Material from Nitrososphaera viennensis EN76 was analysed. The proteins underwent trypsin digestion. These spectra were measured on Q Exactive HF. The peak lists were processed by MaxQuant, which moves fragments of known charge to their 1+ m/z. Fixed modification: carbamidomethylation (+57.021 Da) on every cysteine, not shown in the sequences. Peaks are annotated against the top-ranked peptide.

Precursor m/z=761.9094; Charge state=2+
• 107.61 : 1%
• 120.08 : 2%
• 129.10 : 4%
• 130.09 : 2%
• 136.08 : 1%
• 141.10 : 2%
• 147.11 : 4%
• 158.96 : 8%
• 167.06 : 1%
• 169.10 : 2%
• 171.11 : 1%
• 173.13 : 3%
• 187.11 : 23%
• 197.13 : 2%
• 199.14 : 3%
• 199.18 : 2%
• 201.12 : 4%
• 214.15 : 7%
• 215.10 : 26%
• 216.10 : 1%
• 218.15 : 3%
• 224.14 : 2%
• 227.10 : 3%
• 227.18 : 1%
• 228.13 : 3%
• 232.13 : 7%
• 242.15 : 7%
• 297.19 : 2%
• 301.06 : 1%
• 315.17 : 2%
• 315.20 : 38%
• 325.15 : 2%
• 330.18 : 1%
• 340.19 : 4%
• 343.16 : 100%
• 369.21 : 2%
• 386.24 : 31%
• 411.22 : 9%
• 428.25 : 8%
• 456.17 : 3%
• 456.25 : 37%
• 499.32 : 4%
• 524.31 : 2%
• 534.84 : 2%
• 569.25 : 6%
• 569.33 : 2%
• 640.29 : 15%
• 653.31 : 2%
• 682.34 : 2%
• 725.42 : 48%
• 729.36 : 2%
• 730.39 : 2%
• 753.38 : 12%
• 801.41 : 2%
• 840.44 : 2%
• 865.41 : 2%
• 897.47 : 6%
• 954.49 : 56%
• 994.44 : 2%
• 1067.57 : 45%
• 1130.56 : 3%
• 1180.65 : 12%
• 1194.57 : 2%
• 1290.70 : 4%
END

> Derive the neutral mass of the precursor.
The expression (m/z − 1.00728) × 2 evaluates to 1521.804 Da.

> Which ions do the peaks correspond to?
147.11: y_1 +K, 218.15: y_2 +A, 315.20: y_3 +P, 386.24: y_4 +A, 499.32: y_5 +I, 725.42: y_7 +PE, 840.44: y_8 +D, 897.47: y_9 +G, 954.49: y_10 +G, 1067.57: y_11 +I, 1180.65: y_12 +I, 215.10: b_2 +DV, 343.16: b_3 +Q, 456.25: b_4 +I, 569.33: b_5 +I, 129.10: y_1-H2O, 130.09: y_1-NH3, 201.12: y_2-NH3, 297.19: y_3-H2O, 369.21: y_4-NH3, 1290.70: y_13-H2O, 325.15: b_3-H2O, 187.11: a_2, 315.17: a_3, 428.25: a_4, 141.10: int AP-CO, 169.10: int AP, 171.11: int IG, 199.18: int II-CO, 214.15: int QI-CO, 227.10: int PE, 227.18: int II, 228.13: int VQ, 242.15: int QI, 340.19: int PEI, 411.22: int PEIA

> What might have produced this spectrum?
DVQIIGGDPEIAPAK (confidence 99%)

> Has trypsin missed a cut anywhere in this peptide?
Count: 0.

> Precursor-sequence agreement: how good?
Error +0.2 ppm vs. calculated m/z 761.9092.

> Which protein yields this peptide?
ABC uptake transporter, substrate-binding protein (NVIE_028050, A0A060HUG7), residues 169 to 183.

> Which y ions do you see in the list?
y1, y2, y3, y4, y5, y7, y8, y9, y10, y11 and y12.